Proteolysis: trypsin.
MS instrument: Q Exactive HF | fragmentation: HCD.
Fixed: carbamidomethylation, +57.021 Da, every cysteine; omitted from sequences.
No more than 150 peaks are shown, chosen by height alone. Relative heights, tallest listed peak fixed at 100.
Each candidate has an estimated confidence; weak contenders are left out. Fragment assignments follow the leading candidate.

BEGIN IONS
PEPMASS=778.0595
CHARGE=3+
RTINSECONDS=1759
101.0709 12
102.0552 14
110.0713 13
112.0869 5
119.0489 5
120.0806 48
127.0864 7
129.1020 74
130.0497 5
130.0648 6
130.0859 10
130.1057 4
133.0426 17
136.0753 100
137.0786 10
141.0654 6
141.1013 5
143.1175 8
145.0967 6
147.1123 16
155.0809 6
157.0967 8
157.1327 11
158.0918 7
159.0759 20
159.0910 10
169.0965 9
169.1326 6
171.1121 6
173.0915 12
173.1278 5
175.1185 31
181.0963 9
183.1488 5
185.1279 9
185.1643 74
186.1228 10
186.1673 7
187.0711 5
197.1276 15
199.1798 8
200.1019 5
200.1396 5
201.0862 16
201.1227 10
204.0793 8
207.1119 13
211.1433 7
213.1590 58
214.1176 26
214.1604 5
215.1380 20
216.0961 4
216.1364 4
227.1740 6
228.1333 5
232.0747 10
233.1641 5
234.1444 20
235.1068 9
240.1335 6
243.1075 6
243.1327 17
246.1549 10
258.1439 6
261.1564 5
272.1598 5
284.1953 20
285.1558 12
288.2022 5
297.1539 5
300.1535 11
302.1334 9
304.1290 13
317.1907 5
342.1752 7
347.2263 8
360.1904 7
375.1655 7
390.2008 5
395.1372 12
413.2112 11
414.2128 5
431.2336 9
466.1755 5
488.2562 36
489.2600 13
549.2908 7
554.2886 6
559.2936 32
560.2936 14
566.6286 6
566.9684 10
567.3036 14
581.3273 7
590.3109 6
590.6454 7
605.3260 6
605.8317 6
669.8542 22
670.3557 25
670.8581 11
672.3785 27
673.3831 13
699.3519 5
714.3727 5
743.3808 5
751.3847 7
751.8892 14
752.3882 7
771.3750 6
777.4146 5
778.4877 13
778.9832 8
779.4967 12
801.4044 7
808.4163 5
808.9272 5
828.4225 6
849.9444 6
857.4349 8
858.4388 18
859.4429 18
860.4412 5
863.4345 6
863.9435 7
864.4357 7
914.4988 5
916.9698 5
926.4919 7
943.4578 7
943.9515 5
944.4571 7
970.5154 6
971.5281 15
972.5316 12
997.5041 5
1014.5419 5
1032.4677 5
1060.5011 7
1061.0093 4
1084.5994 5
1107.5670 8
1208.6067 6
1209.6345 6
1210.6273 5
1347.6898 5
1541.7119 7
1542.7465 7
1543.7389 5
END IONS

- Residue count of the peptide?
  20 amino acid residues.

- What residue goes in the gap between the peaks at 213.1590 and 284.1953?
  Measured gap 71.0363 versus residue mass 71.0371: a match to alanine (A).

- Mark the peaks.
  y1 (147.1123), y2 (234.1444), y3 (347.2263), y5 (581.3273), y7 (857.4349), y8 (970.5154), y9 (1107.5670), y9++ (554.2886), y10 (1208.6067), y13++ (771.3750), y15++ (863.4345), y16++ (943.4578), y18++ (1060.5011), b2 (213.1590), b3 (284.1953), y1-H2O (129.1020), y1-NH3 (130.0859), y2-H2O (216.1364), a2 (185.1643), AID internal (300.1535), LFE internal (390.2008), AYC internal (395.1372), AYCA internal (466.1755), Imm-E (102.0552), Imm-H (110.0713), Imm-F (120.0806), Imm-C(cam) (133.0426), Imm-Y (136.0753), Imm-Y isotope (137.0786), a2 isotope (186.1673), b2 isotope (214.1604), y15++ isotope (863.9435), y16++ isotope (943.9515), y16++ 2nd isotope (944.4571), y18++ isotope (1061.0093)

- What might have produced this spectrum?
  VLAYCAIDAFTHLFEAYLSK
Confidence: firm